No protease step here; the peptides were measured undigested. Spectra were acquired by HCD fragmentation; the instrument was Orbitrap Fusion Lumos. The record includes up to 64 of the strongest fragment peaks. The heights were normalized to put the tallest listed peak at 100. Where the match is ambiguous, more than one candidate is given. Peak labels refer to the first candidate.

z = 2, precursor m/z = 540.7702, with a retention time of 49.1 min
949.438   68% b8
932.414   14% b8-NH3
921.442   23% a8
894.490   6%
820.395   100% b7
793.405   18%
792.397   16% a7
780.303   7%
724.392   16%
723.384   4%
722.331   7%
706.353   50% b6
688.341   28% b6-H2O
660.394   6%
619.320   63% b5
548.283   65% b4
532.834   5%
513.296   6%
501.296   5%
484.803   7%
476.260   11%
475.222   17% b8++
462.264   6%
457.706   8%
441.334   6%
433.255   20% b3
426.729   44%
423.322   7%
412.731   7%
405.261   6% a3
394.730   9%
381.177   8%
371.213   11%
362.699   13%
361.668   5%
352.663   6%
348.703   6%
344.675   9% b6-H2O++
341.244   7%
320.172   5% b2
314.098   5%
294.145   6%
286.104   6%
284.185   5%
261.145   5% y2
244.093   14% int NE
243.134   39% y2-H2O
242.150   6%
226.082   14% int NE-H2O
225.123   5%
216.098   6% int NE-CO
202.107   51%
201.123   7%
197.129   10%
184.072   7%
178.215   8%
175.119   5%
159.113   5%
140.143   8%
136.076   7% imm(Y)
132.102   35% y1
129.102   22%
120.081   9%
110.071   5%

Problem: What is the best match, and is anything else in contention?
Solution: RYLDASNEL
Probability: 99%

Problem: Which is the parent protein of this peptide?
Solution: Serine/threonine-protein kinase Nek4 (NEK4, P51957), residues 389 to 397.

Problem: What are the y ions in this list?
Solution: y1 and y2.